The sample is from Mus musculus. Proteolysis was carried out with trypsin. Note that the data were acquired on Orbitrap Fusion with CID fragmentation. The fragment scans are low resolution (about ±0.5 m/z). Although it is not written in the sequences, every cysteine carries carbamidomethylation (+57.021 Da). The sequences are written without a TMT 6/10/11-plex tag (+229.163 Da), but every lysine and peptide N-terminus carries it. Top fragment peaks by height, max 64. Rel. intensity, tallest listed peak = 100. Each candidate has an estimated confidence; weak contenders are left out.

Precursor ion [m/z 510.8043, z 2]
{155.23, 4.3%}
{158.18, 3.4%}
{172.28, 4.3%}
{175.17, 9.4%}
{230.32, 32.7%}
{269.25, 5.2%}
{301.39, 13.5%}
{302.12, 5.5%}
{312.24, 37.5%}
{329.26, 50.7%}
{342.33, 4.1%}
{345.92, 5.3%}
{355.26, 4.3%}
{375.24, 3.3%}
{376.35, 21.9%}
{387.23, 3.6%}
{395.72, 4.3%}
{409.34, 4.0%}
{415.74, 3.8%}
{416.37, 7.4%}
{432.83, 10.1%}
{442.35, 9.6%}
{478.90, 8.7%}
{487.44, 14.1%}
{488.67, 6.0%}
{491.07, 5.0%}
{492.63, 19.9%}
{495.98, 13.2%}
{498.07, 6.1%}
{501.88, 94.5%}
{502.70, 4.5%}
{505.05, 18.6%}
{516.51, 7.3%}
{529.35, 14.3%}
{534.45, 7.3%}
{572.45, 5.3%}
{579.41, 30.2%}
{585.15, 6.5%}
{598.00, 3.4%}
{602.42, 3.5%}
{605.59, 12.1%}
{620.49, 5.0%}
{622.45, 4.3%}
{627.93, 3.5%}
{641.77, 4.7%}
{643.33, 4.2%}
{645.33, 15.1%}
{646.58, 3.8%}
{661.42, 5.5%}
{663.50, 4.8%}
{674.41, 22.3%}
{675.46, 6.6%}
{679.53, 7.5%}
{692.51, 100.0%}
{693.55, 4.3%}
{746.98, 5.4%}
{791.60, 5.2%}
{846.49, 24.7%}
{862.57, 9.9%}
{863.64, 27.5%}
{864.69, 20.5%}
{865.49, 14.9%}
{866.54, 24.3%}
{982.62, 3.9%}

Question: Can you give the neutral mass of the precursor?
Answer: Subtract 1.00728 from the m/z and multiply the result by 2: 1019.594 Da.

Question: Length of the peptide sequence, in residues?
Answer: The peptide is 7 residues long.

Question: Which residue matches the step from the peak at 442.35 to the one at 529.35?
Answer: Spacing 87.00 -> serine (S), residue mass 87.03.

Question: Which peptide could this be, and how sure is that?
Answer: {"VYSIPGR": "probable, 90%", "VYSLPGR": "unlikely, 5%"}

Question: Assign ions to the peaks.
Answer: y1-NH3 = 158.18, y1 = 175.17, a1 = 301.39, y3-NH3 = 312.24, y3 or b1 = 329.26, y4 = 442.35, prec-H2O²⁺ = 501.88, y5 = 529.35, b3 = 579.41, y6-H2O or b4-H2O = 674.41, y6 or b4 = 692.51, b6 = 846.49

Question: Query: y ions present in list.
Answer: y1, y4 and y5.

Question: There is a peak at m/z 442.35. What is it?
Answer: The ion observed at m/z 442.35 is y4. It represents the last 4 residues (IPGR), charge 1+.